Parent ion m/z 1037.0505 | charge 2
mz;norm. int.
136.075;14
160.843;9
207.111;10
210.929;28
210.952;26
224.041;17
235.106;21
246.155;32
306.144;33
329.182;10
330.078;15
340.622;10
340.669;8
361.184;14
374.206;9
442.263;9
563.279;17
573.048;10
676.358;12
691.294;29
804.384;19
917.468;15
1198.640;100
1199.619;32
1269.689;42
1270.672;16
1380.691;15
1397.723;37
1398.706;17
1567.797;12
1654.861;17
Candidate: AYALSGIQAPLALIGTGDDAR (99%)
Elemental formula: C91H149N25O30
Share of listed intensity explained: 67%
Backbone bonds with an ion: 12 of 20
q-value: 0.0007
Ion assignments:
1198.640,y12
1269.689,y13
1397.723,y14
306.144,b3
246.155,y2
691.294,y7
235.106,b2
804.384,y8
1654.861,y17
563.279,b6
917.468,y9
1380.691,y14-17
136.075,imm Y
361.184,y3
676.358,b7
207.111,a2
329.182,int ALSG

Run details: Enzymatic digestion was performed using trypsin. Mass spectrometer used: Q Exactive HF.